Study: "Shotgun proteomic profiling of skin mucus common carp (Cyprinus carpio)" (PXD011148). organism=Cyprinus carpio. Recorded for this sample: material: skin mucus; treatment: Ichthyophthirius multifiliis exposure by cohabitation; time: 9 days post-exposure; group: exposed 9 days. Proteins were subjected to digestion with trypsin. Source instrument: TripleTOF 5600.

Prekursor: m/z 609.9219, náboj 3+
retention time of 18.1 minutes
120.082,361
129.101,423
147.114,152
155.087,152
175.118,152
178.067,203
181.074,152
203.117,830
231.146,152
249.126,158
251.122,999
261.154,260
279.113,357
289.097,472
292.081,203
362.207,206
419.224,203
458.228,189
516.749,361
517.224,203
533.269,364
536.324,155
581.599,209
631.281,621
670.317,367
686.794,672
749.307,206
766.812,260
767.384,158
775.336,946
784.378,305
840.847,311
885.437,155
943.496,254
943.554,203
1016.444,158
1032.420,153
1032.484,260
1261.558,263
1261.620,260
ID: FMC[+57.0215]QGGDFTNHNGTGGK - 99%
PTMs: carbamidomethylation on C3 | Share of listed intensity explained: 67% | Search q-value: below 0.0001 | Precursor neutral mass: 1826.744 Da | Stretches of unproven order: C3-Q4, G5-D7, F8-T9
Fragment annotation:
mz,ion
147.114,y1
261.154,y3
362.207,y4
419.224,y5
533.269,y6
670.317,y7
784.378,y8
1032.484,y10
516.749,y10^2
1261.558,y13
631.281,y13^2
775.336,y15^2
517.224,y15^3
840.847,y16^2
279.113,b2
686.794,y14-NH3^2
766.812,y15-NH3^2
251.122,a2
249.126,internal-FT
289.097,internal-C[+57.0215]Q
292.081,internal-MC[+57.0215]
120.082,imm. F